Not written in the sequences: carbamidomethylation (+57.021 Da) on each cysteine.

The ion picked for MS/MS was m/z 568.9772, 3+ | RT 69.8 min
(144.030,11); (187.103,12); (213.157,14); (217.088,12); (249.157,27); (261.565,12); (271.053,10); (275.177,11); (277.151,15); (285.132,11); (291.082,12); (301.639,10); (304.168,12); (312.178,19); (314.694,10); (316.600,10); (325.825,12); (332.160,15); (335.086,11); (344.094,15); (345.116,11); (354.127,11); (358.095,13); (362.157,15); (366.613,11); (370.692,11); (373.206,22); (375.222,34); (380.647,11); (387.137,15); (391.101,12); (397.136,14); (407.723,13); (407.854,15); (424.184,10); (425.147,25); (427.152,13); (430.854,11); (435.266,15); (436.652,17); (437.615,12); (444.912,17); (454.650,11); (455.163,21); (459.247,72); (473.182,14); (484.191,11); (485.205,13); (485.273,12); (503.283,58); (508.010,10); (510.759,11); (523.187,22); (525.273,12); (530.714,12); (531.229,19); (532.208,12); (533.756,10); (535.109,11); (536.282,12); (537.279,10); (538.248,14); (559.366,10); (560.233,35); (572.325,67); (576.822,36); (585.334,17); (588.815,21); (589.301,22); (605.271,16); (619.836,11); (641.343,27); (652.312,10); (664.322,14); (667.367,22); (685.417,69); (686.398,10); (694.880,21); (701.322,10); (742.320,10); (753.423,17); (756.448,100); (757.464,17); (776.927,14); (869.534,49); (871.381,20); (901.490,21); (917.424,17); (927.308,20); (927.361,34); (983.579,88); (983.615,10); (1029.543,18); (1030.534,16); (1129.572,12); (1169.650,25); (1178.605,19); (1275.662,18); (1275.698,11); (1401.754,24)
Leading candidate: SVVSYWNLALIFHR (prob. 99%)
Modifications: none; Calculated mass: 1703.9148 Da; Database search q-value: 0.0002; Measured neutral mass: 1703.910 Da
Fragment matches: y2 at 312.178, y3 at 459.247, y4 at 572.325, y5 at 685.417, y6 at 756.448, y7 at 869.534, y7^2+ at 435.266, y8 at 983.579, y9 at 1169.650, y9^2+ at 585.334, b4 at 373.206, b5 at 536.282, y9-17^2+ at 576.822, y11-18 at 1401.754

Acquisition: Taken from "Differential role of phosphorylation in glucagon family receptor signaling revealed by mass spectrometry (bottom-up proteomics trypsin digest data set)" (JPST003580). Organism(s): Homo sapiens. Recorded for this sample: strain: FreeStyle 293-F; material: cells; treatment: biotinylated GCGR agonist; dose: 1 µM; time: 10 min. Proteins were cut into peptides with trypsin.